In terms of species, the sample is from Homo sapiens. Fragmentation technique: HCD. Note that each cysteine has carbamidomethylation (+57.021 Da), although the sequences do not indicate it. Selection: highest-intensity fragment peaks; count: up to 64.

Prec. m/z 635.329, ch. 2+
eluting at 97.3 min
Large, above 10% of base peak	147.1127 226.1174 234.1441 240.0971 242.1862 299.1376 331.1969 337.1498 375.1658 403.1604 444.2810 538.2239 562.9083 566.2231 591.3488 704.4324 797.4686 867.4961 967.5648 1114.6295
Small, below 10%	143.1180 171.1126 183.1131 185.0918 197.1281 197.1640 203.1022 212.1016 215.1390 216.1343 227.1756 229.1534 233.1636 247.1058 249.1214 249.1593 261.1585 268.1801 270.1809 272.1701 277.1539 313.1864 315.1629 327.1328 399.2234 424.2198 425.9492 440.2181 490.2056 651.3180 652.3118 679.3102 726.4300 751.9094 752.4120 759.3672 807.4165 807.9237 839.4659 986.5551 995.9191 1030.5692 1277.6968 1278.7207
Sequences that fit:
1. (pyro)-QQYYIFIPSK	99%
Matched intensity: 65%; Bonds covered: 8 of 9; Protein match: Probable ATP-dependent RNA helicase DDX47 (DDX47, Q9H0S4); Position in protein: 239-248; Species: Homo sapiens; Observed mass: 1268.643 Da; Stretches of unproven order: Q1-Q2
Peak annotations:
ion	m/z
y3	331.1969
b3	403.1604
y5	591.3488
b4	566.2231
y6	704.4324
b2	240.0971
y4	444.2810
a3	375.1658
YY-CO internal	299.1376
y2	234.1441
y7	867.4961
y1	147.1127
y3-H2O	313.1864
IF internal	261.1585
b5	679.3102
PS internal	185.0918
YI-CO internal	249.1593
YI internal	277.1539
YIF internal	424.2198
a2	212.1016
YY internal	327.1328
y2-H2O	216.1343
IF-CO internal	233.1636
YYI internal	440.2181